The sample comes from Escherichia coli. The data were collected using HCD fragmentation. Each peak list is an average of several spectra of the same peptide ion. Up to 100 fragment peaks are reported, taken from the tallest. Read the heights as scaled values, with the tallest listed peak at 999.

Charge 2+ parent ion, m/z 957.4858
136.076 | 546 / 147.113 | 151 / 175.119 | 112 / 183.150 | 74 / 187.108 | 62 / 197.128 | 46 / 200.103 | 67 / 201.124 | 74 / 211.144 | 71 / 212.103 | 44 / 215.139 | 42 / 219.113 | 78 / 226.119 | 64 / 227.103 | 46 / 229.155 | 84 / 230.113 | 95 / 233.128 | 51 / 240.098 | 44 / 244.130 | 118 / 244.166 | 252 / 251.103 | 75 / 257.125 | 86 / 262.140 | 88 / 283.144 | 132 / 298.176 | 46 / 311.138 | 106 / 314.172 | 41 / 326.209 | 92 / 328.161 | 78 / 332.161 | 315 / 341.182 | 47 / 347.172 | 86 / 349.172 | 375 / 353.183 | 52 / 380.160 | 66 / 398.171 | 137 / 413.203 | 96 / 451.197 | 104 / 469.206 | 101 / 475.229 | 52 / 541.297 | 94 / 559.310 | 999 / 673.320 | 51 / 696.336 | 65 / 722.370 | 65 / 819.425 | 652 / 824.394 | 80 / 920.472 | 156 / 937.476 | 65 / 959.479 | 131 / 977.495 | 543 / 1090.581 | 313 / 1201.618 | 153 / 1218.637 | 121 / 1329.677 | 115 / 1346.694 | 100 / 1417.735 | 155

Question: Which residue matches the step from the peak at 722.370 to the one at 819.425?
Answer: The observed gap, 97.055, agrees with the residue mass of proline (P), 97.053.

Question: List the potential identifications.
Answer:
  VSYFAQQLGTPYPISDK - 99%

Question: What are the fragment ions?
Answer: 147.113 -> y1 +K; 262.140 -> y2 +D; 349.172 -> y3 +S; 559.310 -> y5 +PI; 722.370 -> y6 +Y; 819.425 -> y7 +P; 920.472 -> y8 +T; 977.495 -> y9 +G; 1090.581 -> y10 +L; 1218.637 -> y11 +Q; 1346.694 -> y12 +Q; 1417.735 -> y13 +A; 187.108 -> b2 +VS; 696.336 -> b6; 824.394 -> b7 +Q; 937.476 -> b8 +L; 244.130 -> y2-H2O; 541.297 -> y5-H2O; 959.479 -> y9-H2O; 1201.618 -> y11-NH3; 1329.677 -> y12-NH3; 332.161 -> b3-H2O; 183.150 -> internal PI-CO; 200.103 -> internal AQ; 201.124 -> internal IS; 211.144 -> internal PI; 219.113 -> internal FA; 251.103 -> internal SY; 257.125 -> internal QQ; 283.144 -> internal YF-CO; 298.176 -> internal PIS; 311.138 -> internal YF; 328.161 -> internal AQQ; 347.172 -> internal FAQ; 380.160 -> internal SYF-H2O; 398.171 -> internal SYF; 413.203 -> internal PISD; 469.206 -> internal SYFA; 475.229 -> internal FAQQ; 673.320 -> internal PYPISD; 136.076 -> immonium Y